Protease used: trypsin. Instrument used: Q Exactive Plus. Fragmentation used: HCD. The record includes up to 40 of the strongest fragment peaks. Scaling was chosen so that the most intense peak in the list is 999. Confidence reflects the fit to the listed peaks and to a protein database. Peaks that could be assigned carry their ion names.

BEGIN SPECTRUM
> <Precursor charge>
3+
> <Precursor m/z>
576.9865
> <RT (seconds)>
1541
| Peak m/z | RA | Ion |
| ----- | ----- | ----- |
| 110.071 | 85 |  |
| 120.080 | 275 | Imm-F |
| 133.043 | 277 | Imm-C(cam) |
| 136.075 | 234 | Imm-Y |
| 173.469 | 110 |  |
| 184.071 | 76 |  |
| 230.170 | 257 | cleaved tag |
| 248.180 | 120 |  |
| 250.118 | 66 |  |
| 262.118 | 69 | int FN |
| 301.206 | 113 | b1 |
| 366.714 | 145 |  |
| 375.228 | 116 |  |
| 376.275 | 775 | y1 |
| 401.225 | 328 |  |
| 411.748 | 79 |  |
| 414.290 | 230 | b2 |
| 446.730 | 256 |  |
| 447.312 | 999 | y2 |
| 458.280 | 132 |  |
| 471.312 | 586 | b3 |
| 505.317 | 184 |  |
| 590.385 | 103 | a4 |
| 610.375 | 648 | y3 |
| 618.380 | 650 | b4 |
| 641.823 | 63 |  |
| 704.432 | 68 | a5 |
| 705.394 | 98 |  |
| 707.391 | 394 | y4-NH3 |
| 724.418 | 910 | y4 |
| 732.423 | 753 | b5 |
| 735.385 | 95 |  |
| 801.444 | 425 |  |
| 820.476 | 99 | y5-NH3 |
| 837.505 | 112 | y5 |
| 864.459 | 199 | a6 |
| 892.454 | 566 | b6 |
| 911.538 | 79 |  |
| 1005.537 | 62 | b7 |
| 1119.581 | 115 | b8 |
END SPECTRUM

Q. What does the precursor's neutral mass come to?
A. Using (m/z − 1.00728) × 3, the mass is 1727.938 Da.

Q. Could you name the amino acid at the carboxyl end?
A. It is lysine (K).

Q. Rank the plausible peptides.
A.
1. (+229.16)-AIGFNC(+57.02)LNYAK(+229.16), probability 99%

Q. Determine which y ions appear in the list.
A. y1, y2, y3, y4 and y5.

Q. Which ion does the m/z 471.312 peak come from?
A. m/z 471.312 is labelled b3, which refers to the first 3 residues (AIG), charge 1+.

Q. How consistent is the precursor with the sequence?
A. Theoretical m/z 576.9884; mass error -3.3 ppm.